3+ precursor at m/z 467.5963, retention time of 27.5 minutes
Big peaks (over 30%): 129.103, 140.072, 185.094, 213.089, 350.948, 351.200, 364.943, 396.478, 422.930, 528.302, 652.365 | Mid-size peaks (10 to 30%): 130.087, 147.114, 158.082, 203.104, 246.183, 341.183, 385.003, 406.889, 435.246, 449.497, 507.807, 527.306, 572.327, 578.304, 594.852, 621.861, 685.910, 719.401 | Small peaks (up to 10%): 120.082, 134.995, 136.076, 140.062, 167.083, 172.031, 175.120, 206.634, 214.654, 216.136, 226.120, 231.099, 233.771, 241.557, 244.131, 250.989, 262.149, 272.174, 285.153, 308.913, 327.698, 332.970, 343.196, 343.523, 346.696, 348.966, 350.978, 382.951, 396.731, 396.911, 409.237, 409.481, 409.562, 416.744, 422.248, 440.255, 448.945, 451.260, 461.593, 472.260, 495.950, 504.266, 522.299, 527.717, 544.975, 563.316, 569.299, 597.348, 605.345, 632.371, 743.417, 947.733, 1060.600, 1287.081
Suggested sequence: PDKVELSKEEVK
Confidence: 0.99
Modifications: none; Theoretical neutral mass: 1399.7559 Da; Explained intensity: 35%; Backbone bonds with an ion: 10 of 11; Protein match: Periodic tryptophan protein 1 homolog (PWP1, Q13610); Order taken from the database: none
What each peak is: 129.103 y1-H2O, 130.087 y1-NH3, 147.114 y1, 185.094 a2, 213.089 b2, 246.183 y2, 285.153 b5^2+, 341.183 b3, 351.200 y6-H2O^2+, 416.744 y7^2+, 422.248 b4-H2O, 435.246 y11^3+, 440.255 b4, 461.593 p-H2O^3+, 472.260 y8-H2O^2+, 504.266 y4, 569.299 b5, 578.304 b10^2+, 594.852 y10^2+, 632.371 y5, 652.365 y11^2+, 719.401 y6, 1060.600 y9

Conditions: The sample was obtained from Homo sapiens. Fragmented using HCD.